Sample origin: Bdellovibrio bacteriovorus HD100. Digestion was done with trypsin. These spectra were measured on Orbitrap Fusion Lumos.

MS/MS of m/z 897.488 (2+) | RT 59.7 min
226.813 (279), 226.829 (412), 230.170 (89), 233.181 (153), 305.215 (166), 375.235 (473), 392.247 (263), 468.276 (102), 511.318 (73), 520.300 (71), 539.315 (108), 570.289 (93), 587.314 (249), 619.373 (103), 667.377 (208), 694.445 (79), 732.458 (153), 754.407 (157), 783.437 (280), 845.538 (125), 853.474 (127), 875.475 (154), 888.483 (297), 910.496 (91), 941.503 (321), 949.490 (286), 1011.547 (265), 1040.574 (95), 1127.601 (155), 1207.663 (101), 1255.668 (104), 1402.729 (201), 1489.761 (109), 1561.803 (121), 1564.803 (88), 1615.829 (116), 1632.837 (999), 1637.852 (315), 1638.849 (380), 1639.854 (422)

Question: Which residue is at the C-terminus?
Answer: R (arginine).

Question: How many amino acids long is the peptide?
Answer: Residues: 14.

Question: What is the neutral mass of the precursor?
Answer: In daltons, 1792.961, from (m/z − 1.00728) × 2.

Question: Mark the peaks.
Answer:
375.24 y3 +TVR
587.31 y5 +PD
783.44 y7 +PV
941.50 y9 +GT
1040.57 y10 +V
1127.60 y11 +S
1255.67 y12 +Q
1402.73 y13 +F
392.25 b1 +[TMTpro]-S
539.32 b2 +F
667.38 b3 +Q
754.41 b4 +S
853.47 b5 +V
910.50 b6 +G
1011.55 b7 +T
1207.66 b9 +PV
570.29 y5-NH3
511.32 a2
888.48 prec-H2O^2+
305.22 intact tag

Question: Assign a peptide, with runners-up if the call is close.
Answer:
1) [TMTpro]-SFQSVGTPVPDTVR (99%)

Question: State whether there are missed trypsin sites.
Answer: Missed cleavages: none.

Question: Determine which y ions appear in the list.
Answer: y3, y5, y7, y9, y10, y11, y12 and y13.

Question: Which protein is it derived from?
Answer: tRNA pseudouridine synthase A (truA, Q6MQH6), residues 161 to 174.